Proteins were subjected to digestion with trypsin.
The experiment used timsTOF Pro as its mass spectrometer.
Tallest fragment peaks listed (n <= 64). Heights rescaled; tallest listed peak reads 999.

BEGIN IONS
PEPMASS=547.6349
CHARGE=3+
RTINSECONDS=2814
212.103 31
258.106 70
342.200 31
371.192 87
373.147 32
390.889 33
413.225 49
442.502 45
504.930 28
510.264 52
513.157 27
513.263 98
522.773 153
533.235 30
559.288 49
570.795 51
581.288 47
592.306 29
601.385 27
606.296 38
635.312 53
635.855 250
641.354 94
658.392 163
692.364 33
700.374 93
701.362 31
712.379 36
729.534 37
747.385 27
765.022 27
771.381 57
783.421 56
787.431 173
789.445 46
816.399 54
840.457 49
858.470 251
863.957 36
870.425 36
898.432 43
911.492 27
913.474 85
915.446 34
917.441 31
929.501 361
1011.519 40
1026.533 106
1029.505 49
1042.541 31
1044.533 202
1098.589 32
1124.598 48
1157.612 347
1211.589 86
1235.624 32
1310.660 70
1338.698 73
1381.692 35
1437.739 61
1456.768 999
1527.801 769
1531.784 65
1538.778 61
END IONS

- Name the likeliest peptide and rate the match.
  - LAGEILDAAEGRGAAVK (confidence 99%)

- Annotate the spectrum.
  601.385 y6
658.392 y7 +G
787.431 y8 +E
858.470 y9 +A
929.501 y10 +A
1044.533 y11 +D
522.773 y11++
1157.612 y12 +L
635.855 y13++ +I
700.374 y14++ +E
1456.768 y15 +G
1527.801 y16 +A
371.192 b4
712.379 b7 +ILD
783.421 b8 +A
840.457 y9-H2O
911.492 y10-H2O
1026.533 y11-H2O
570.795 y12-NH3++
1235.624 b13-H2O
258.106 int AGE
342.200 int ILD

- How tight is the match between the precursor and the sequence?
  Taking 547.6371 as the calculated m/z, the error equals -3.9 ppm.

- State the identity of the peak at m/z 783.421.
  m/z 783.421 is labelled b8, which refers to the first 8 residues (LAGEILDA), charge 1+.